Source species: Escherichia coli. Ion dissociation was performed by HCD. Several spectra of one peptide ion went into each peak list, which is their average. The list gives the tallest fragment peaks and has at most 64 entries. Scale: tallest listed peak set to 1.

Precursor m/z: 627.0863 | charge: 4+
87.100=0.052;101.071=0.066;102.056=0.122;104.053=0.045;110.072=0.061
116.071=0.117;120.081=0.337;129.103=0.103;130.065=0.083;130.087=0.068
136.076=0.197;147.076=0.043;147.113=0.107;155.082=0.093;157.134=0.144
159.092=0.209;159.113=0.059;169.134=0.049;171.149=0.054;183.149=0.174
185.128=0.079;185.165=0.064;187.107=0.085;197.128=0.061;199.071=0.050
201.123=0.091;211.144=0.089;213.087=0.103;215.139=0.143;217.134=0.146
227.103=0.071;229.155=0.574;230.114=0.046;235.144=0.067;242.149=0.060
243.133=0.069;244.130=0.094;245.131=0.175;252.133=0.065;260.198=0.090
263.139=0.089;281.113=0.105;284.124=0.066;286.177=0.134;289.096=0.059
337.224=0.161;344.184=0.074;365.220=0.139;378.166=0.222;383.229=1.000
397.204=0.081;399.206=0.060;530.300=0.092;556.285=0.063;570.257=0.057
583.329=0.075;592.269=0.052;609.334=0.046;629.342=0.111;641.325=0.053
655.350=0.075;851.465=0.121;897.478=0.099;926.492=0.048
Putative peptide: AIVEDAGLVWSVVESVPIHEDIK
Assignment confidence: 90%
Modifications: none | Matched intensity: 17%
Matched peaks: 102.06 (imm. E), 110.07 (imm. H), 129.10 (y1-H2O+), 130.09 (y1-NH3+), 147.11 (y1+), 157.13 (a2+), 159.09 (imm. W), 185.13 (b2+), 260.20 (y2+), 556.29 (y20++++), 609.33 (y22++++), 641.33 (y5+), 851.47 (y7+)